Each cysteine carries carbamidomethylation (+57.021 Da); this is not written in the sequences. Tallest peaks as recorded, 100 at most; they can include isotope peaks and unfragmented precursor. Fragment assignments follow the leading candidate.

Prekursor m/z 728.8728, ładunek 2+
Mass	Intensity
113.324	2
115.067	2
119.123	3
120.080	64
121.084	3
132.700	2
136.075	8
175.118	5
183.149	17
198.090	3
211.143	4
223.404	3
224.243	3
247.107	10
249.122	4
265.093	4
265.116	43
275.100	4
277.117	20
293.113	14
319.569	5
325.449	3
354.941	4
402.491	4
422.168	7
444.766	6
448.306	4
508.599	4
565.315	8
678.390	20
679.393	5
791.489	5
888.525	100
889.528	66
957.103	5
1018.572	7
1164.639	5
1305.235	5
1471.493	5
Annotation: 175.118 (y1 +R), 565.315 (y4 +NYL), 678.390 (y5 +L), 791.489 (y6 +I), 888.525 (y7 +P), 444.766 (y7(2+)), 1164.639 (y9 +FE), 293.113 (b2 +EY), 275.100 (b2-H2O), 422.168 (b3-H2O), 265.116 (a2), 183.149 (internal-PI-CO), 211.143 (internal-PI), 249.122 (internal-FE-CO), 277.117 (internal-FE), 120.080 (immonium F), 136.075 (immonium Y), 121.084 (immonium F+i), 679.393 (y5+i), 889.528 (y7+i)
Sequence: EYFEPILNYLR
Conf.: confident, 99%
Formula: C70H101N15O19; Calculated mass: 1455.7398 Da; Error: -6.0 ppm; Organism: Homo sapiens

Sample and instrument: This sample is of Homo sapiens origin. The fragments were produced by HCD.